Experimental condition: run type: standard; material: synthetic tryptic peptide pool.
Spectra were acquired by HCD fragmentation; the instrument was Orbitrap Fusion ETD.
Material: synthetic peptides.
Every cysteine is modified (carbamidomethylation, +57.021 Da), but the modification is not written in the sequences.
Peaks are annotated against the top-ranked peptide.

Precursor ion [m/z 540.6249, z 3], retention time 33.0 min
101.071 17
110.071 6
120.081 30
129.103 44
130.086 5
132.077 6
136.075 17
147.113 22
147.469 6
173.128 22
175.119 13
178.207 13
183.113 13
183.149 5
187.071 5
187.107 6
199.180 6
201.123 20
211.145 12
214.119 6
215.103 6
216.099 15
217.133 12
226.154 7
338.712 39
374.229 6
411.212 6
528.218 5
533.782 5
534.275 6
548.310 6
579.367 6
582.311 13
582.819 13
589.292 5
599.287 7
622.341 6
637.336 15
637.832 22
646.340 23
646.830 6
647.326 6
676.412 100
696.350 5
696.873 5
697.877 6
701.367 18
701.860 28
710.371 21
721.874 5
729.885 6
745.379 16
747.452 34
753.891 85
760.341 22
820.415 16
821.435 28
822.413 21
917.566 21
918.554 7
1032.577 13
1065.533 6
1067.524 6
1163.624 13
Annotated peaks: 147.113 y1 +K, 579.367 y4 +YRL, 676.412 y5 +P, 338.712 y5²⁺, 747.452 y6 +A, 374.229 y6²⁺, 917.566 y8 +GL, 1032.577 y9 +D, 1163.624 y10 +M, 582.311 y10²⁺, 646.340 y11²⁺ +Q, 710.371 y12²⁺ +Q, 753.891 y13²⁺ +S, 201.123 b2 +IS, 760.341 b7, 129.103 y1-H2O, 130.086 y1-NH3, 637.336 y11-H2O²⁺, 637.832 y11-NH3²⁺, 701.367 y12-H2O²⁺, 701.860 y12-NH3²⁺, 745.379 y13-NH3²⁺, 183.113 b2-H2O, 173.128 a2, 216.099 internal SQ, 101.071 immonium Q, 136.075 immonium Y, 582.819 y10²⁺ 13C, 918.554 y8 13C
Possible peptides:
  ISQQMDGLAPYRLK [99%]
PTMs: none; Molecular formula: C71H118N20O21S; Error: +1.7 ppm; Bonds covered: 11 of 13